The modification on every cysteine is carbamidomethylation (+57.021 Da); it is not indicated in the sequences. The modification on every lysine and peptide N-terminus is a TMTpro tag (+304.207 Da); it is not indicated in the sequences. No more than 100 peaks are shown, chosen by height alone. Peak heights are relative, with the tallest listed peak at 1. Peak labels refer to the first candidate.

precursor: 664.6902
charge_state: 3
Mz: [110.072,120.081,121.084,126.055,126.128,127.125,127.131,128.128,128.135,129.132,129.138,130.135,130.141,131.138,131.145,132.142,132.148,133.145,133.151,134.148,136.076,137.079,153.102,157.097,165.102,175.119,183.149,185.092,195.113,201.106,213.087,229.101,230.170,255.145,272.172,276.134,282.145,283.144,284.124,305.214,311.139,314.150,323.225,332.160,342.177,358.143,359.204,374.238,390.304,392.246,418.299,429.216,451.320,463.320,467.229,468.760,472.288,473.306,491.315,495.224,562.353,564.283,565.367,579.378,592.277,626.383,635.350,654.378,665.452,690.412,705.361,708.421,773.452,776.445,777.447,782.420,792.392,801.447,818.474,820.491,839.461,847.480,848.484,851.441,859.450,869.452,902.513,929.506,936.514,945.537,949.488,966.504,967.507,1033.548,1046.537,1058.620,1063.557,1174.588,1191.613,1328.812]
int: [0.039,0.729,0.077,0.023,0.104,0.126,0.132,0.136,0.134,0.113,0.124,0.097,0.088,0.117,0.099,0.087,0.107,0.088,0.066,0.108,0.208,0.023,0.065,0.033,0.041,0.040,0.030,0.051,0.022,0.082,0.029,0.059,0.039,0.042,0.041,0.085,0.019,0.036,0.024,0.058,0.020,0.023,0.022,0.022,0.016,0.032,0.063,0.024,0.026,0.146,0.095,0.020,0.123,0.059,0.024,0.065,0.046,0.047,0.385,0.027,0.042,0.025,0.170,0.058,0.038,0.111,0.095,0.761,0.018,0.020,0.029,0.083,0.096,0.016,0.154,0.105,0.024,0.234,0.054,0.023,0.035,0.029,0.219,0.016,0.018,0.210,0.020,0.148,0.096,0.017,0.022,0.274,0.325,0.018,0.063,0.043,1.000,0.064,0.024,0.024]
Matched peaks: 175.119 -> y1 +R, 272.172 -> y2 +P, 359.204 -> y3 +S, 472.288 -> y4 +I, 635.350 -> y5 +Y, 782.420 -> y6 +F, 869.452 -> y7 +S, 966.504 -> y8 +P, 1063.557 -> y9 +P, 1191.613 -> y10 +Q, 392.246 -> b1 +S, 491.315 -> b2 +V, 654.378 -> b3 +Y, 801.447 -> b4 +F, 929.506 -> b5 +Q, 255.145 -> y2-NH3, 342.177 -> y3-NH3, 851.441 -> y7-H2O, 1046.537 -> y9-NH3, 1174.588 -> y10-NH3, 792.392 -> y13-NH3^2, 473.306 -> b2-H2O, 463.320 -> a2, 626.383 -> a3, 773.452 -> a4, 157.097 -> internal PS-CO, 185.092 -> internal PS, 195.113 -> internal PP, 276.134 -> internal FQ, 282.145 -> internal PPS, 283.144 -> internal YF-CO, 311.139 -> internal YF, 314.150 -> internal PSF-H2O, 332.160 -> internal PSF, 429.216 -> internal PPSF, 495.224 -> internal PSFY, 592.277 -> internal PPSFY, 705.361 -> internal PPSFYI, 120.081 -> imm. F, 136.076 -> imm. Y, 305.214 -> cleaved tag, 126.128 -> tag reporter, 127.125 -> tag reporter, 127.131 -> tag reporter, 128.128 -> tag reporter, 128.135 -> tag reporter, 129.132 -> tag reporter, 129.138 -> tag reporter, 130.135 -> tag reporter, 130.141 -> tag reporter, 131.138 -> tag reporter, 131.145 -> tag reporter, 132.142 -> tag reporter, 132.148 -> tag reporter, 133.145 -> tag reporter, 133.151 -> tag reporter, 134.148 -> tag reporter, 121.084 -> imm. F isotope, 137.079 -> imm. Y isotope, 967.507 -> y8 isotope
What it could be:
1. SVYFQPPSFYISPR [confident, 99%]
Calculated mass: 1991.0477 Da
Mass error: +0.5 ppm
Explained intensity: 79%
Bond coverage: 13 of 13
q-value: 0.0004
Source protein: Apoptosis-inducing factor 1, mitochondrial (AIFM1, A0A9F2WLA6)
Protein positions: 148-161
Observed mass: 1991.049 Da
Residues whose order the peaks leave open: none

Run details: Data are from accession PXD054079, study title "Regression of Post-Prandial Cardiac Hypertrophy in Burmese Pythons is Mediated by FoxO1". The analysed material came from Python bivittatus. Sample details: material: heart ventricle tissue; mixed: pooled feeding timepoints (TMT multiplex). Protease used: trypsin. The experiment used Q Exactive HF-X as its mass spectrometer. The software merged each recognised isotope cluster into one peak at charge 1.